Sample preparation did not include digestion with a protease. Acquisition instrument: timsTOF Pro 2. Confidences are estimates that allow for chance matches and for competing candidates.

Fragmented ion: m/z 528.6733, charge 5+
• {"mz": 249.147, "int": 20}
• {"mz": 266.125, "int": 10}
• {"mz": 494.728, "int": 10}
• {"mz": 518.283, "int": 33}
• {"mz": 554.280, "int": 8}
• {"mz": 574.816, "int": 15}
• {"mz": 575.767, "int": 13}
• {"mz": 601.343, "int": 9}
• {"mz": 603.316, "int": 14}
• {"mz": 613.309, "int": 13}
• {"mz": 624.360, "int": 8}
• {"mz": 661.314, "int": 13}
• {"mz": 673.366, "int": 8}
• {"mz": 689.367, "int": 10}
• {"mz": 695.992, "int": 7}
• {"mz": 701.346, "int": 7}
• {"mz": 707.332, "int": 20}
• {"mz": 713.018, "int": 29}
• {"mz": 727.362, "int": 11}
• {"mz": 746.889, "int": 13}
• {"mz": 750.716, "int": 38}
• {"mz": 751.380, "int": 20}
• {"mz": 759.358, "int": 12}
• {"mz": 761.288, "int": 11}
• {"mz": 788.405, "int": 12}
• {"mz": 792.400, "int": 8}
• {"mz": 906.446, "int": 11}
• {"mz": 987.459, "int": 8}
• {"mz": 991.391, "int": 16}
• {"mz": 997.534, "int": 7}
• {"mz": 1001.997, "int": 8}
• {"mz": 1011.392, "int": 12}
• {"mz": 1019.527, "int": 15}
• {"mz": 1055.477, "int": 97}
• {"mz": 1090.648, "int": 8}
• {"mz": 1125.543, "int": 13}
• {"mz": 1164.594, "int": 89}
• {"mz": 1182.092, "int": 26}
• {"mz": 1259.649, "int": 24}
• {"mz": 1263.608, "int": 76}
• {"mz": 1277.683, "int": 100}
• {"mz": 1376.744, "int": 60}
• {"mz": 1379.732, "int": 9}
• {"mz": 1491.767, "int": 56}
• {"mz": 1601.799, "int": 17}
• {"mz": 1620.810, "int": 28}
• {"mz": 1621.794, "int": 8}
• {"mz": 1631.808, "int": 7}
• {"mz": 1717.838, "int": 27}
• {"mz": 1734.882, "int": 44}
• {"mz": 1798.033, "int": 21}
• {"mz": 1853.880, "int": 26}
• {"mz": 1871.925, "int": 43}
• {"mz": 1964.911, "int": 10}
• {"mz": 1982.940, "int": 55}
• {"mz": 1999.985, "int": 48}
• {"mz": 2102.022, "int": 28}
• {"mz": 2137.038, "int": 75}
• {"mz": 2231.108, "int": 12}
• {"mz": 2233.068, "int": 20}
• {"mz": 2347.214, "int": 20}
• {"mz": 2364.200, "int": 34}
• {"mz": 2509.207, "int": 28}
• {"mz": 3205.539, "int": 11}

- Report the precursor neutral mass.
  Take the m/z, subtract 1.00728, multiply what remains by 5, and you get 2638.330 Da.

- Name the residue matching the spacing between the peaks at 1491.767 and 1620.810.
  Subtraction gives 129.043, which matches the residue mass of glutamate (E) (129.043).

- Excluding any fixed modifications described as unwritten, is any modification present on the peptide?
  No modification to report.

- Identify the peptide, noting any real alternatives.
  IYLIHQHNEDVLEYKRRNGLE - 0.99

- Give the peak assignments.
  1277.683 is y_10+, 1164.594 is y_9+, 1263.608 is b_10+, 2137.038 is y_17+, 1376.744 is y_11+, 1491.767 is y_12+, 1982.940 is y_16-NH3+, 1999.985 is y_16+, 1734.882 is y_14+, 1871.925 is y_15+, 750.716 is y_18+++, 518.283 is y_8++, 713.018 is y_17+++, 1620.810 is y_13+, 2509.207 is y_20-NH3+, 1717.838 is y_14-NH3+, 1182.092 is y_19++, 1853.880 is y_15-H2O+, 1259.649 is y_10-H2O+, 2233.068 is y_18-NH3+, 1019.527 is b_8+, 1125.543 is y_18++, 788.405 is y_19+++, 727.362 is y_6-NH3+, 266.125 is internal HQ, 1621.794 is y_13+ 13C